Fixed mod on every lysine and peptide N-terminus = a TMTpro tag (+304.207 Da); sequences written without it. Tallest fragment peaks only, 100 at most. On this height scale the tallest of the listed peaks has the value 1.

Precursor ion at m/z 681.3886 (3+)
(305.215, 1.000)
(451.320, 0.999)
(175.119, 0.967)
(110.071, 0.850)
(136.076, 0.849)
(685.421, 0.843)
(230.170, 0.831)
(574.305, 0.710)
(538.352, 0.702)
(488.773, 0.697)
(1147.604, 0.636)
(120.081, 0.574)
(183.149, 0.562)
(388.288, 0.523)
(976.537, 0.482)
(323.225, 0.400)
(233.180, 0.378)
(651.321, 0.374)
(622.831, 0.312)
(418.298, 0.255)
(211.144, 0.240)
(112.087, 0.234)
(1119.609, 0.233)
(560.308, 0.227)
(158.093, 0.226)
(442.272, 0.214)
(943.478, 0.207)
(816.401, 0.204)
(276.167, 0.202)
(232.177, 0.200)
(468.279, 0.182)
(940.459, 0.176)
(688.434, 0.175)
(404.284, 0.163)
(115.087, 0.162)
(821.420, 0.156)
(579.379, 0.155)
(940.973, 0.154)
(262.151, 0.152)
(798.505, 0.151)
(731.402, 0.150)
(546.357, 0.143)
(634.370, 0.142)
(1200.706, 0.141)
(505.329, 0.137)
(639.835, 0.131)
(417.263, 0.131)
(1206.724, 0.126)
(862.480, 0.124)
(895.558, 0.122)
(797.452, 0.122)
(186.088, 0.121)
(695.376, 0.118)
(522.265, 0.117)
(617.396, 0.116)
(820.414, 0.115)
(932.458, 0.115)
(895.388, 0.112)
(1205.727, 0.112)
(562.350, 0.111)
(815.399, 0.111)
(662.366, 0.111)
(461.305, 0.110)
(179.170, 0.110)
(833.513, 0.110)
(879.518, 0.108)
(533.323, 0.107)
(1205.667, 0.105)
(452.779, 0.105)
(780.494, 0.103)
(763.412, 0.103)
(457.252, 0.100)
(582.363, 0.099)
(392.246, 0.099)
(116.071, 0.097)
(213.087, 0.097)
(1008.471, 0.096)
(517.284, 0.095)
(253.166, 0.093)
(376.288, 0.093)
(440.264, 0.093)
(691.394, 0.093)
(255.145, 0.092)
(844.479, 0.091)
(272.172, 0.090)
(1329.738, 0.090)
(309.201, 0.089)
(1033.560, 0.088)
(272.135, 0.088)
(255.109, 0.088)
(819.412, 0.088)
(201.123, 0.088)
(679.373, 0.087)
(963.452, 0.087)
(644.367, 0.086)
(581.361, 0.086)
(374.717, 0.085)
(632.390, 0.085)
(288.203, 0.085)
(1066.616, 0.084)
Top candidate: RAESLN[Deamidated]GNPLFSK (probable, 90%)
Molecular formula: C78[13C]14H150N20[15N]4O27 | Calculated monoisotopic mass: 2041.1453 Da | Backbone bonds with an ion: 8 of 12 | Protein match: Ferrochelatase, mitochondrial (FECH, P22830) | Residues: 367-379 | Observed mass: 2041.144 Da | Order not fixed by the main ion series: R1-S4, L5-N6
Ions assigned:
tag ion	305.215
y1	451.320
y3	685.421
b8++	574.305
y2	538.352
b6++	488.773
b8	1147.604
immonium F	120.081
b6	976.537
b9++	622.831
immonium R-NH3	112.087
a8	1119.609
y4	798.505
b4-NH3	731.402
y5	895.558
y4-H2O	780.494
b7++	517.284
b5-NH3	844.479
b7	1033.560
b10++	679.373
b3-NH3	644.367
b4++	374.717
y7	1066.616

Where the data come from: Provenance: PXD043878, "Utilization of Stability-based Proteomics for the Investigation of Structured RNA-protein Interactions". Sample origin: Homo sapiens. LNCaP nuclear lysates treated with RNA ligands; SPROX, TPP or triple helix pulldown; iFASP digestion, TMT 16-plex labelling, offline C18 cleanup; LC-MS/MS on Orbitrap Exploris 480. The sample: strain: LNCaP; material: nuclear lysate. The proteins had been digested by trypsin. Instrument used: Orbitrap Exploris 480. Fragmentation used: HCD.